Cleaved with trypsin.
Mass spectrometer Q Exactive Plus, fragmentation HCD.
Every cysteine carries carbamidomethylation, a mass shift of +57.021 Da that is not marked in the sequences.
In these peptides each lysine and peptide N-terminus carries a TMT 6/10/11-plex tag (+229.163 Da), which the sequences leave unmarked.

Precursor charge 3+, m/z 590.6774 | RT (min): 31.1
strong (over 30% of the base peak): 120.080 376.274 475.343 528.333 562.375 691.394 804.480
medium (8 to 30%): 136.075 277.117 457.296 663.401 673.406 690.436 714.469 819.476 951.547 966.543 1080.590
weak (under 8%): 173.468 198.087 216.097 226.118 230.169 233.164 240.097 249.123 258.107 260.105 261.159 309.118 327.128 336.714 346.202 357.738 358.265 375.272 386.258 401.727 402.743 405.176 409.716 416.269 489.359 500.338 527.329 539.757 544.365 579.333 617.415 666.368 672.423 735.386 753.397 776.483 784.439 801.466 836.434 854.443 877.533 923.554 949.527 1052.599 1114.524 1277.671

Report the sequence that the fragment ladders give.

From precursor m/z 590.6774 and charge 3+, the neutral mass comes to 1769.010 Da.

y ions in order from the C-terminus, measured from water plus a proton (19.018):
y1 376.274: +357.256 = K(+229.16)
y2 475.343: +99.069 = V
y3 562.375: +87.032 = S
y4 690.436: +128.061 = Q
y5 819.476: +129.040 = E
y6 966.543: +147.067 = F
Beyond the last y ion, up to the whole peptide (MH+): 803.47 = residues left unassigned

b series, reading in from the N-terminus, initial value a proton (1.007):
b 386.258: +385.251 = possibly R, or G + V, after taking off the terminal +229.16 (order not shown)
b 457.296: +71.038 = A
b 528.333: +71.037 = A
b 691.394: +163.061 = Y
b 804.480: +113.086 = L/I
b 951.547: +147.067 = F
b 1080.590: +129.043 = E

So far the sequence reads [gap 385.251]AAYLFEQSVK, with masses in place of the unread parts. Leu and Ile weigh the same, so both are written L.

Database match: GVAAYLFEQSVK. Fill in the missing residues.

385.251 = [TMT6plex]-GV (calculated 385.253)
Its calculated mass is 1769.013 Da, and the precursor gives 1769.010.

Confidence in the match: confident
Annotation: imm(F) 120.080, imm(Y) 136.075, int QS-H2O 198.087, int QS 216.097, cleaved tag 230.169, int LF-CO 233.164, int EQ-H2O 240.097, int FE-CO 249.123, int EQ 258.107, int LF 261.159, int FE 277.117, y4-H2O 2+ 336.714, a2 358.265, y1 376.274, b2 386.258, y5-NH3 2+ 401.727, int FEQ 405.176, b3 457.296, y2 475.343, a4 500.338, b4 528.333, y3-H2O 544.365, y3 562.375, a5 663.401, y4-H2O 672.423, y4-NH3 673.406, y4 690.436, b5 691.394, a6 776.483, y5-H2O 801.466, b6 804.480, y5 819.476, a7 923.554, b7 951.547, y6 966.543, a8 1052.599, b8 1080.590, b10-H2O 1277.671
Likely interfering peptide: SVYSSTMELMQYPQIK, charge 4, m/z 591.56; its peaks: b2 416.269, y2 489.359, b3 579.333, y3 617.415, b4 666.368, y4 714.469, b5 753.397, b6 854.443, y5 877.533, b8 1114.524